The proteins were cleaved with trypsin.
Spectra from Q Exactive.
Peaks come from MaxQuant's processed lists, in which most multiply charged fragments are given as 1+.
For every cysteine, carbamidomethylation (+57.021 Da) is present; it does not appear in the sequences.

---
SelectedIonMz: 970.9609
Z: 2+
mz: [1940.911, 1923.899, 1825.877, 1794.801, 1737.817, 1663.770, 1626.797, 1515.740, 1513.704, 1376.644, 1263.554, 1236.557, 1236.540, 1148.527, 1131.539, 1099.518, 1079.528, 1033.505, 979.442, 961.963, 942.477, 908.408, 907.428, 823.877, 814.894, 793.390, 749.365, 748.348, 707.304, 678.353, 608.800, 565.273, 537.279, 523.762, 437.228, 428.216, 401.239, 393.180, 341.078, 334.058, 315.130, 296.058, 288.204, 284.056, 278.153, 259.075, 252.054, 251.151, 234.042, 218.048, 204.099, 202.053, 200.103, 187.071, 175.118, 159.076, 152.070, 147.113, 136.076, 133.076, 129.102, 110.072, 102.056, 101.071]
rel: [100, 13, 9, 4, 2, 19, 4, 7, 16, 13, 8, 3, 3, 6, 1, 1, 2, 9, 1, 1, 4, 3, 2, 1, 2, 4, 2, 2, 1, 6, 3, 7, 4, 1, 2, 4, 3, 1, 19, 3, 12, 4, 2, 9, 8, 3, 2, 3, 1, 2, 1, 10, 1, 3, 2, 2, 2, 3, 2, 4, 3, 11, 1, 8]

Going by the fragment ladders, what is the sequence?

The precursor has m/z 970.9609 and charge 2+, which gives a neutral mass of 1939.907 Da.

y ladder from the C-terminus, baseline water + proton = 19.018:
y1 147.113: +128.095 = K
y2 278.153: +131.040 = M
y3 393.180: +115.027 = D
y? 707.304: +314.124 = a mass that would fit Q + W
y? 1033.505: +326.201 = residues left unassigned
y? 1148.527: +115.022 = D
y? 1263.554: +115.027 = D
y? 1376.644: +113.090 = L/I
y? 1513.704: +137.060 = H
y? 1626.797: +113.093 = L/I
y? 1825.877: +199.080 = a mass that would fit A + Q
Intact peptide (MH+) less the final y ion: 115.04 = D

From the N-terminus, the b series, with one proton (1.007) as its origin:
b? 187.071: +186.064 = a mass that would fit W, or A + D, or E + G
b? 315.130: +128.059 = Q
b? 428.216: +113.086 = L/I
b? 565.273: +137.057 = H
b? 678.353: +113.080 = L/I
b? 793.390: +115.037 = D
b? 908.408: +115.018 = D
b? 979.442: +71.034 = A
b? 1663.770: +684.328 = residues left unassigned
b? 1794.801: +131.031 = M
Subtract the last b ion from the whole peptide (MH+, less water): 128.10 = K

Given the precursor mass, the b ion at 187.071 and the y ion at 1825.877 break bonds that are 71.03 apart: A
Given the precursor mass, the b ion at 979.442 and the y ion at 707.304 break bonds that are 255.18 apart: a mass that would fit R + V

The steps fix DAQLHLDDA[255.18][314.124]DMK, where a mass stands for residues that they leave open. Each L may be isoleucine.

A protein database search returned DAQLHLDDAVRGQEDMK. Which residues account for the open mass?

The gap of 255.18 is VR, calculated 255.170.
The gap of 314.124 is GQE, calculated 314.123.
Its calculated mass is 1939.906 Da, and the precursor gives 1939.907.

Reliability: 99%
Fragment annotation: parent 1940.911, b15 1663.770, y13 1513.704, y12 1376.644, b3 315.130, immonium H 110.072, y16 1825.877, y9 1033.505, immonium Q 101.071, y11 1263.554, y2 278.153, b5 565.273, y10 1148.527, b6 678.353, b4 428.216, a5 537.279, b7 793.390, y14 1626.797, b16 1794.801, b2 187.071, y1 147.113, internal-LH 251.151, b8 908.408, y1-H2O 129.102, b11-H2O++ 608.800, y15-NH3 1737.817, a2 159.076, y13-H2O++ 748.348, y6 707.304, y3 393.180, b15-NH3++ 823.877, internal-AQ 200.103, parent-H2O++ 961.963, b9 979.442, immonium E 102.056